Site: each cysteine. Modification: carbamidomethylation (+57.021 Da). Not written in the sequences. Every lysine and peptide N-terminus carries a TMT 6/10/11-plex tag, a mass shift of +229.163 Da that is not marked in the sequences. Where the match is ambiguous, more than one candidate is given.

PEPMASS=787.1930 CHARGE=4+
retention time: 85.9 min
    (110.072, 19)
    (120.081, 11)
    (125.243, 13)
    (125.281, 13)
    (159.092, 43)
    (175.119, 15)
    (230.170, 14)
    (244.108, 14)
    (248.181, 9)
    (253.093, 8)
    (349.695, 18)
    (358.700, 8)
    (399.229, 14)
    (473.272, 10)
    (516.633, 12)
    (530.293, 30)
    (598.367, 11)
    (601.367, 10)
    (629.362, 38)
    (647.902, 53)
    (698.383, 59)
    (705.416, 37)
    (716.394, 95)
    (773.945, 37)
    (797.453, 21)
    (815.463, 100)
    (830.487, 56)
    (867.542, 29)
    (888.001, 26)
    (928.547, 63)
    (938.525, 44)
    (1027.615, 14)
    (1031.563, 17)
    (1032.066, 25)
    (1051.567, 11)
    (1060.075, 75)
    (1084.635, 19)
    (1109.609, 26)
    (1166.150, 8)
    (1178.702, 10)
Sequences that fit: {"GWGVSVLVGWTDLHDVATRPIQLIAGR": "99%"}
PTMs: only the fixed ones
Calculated monoisotopic mass: 3144.7399 Da
Matched intensity: 92%
Bonds covered: 17 of 26
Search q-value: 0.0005
Source protein: Alcohol dehydrogenase 8b (LOC115543782, A0A8C4ZCS5)
Residues: 287-313
Organism: Gadus morhua
Residues the ladder does not order: G1-W2, A17-R19, P20-G26
Fragment assignments: H immonium (110.072); W immonium (159.092); y1 (175.119); whole tag (230.170); int WG (244.108); int HD (253.093); b2 (473.272); b3 (530.293); y11 2+ (598.367); a4 (601.367); b4 (629.362); y12 2+ (647.902); b5-H2O (698.383); y13 2+ (705.416); b5 (716.394); y14 2+ (773.945); b6-H2O (797.453); b6 (815.463); y15 2+ (830.487); y8 (867.542); y16 2+ (888.001); b7 (928.547); y17 2+ (938.525); b8 (1027.615); y18 2+ (1031.563); y18 2+ 13C (1032.066); y19-NH3 2+ (1051.567); y19 2+ (1060.075); b9 (1084.635); y20 2+ (1109.609); y21 2+ (1166.150); y11-NH3 (1178.702)

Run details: Sample origin: Gadus morhua. Proteolysis was carried out with trypsin. The peptide ions were fragmented by HCD; the mass spectrometer was Q Exactive.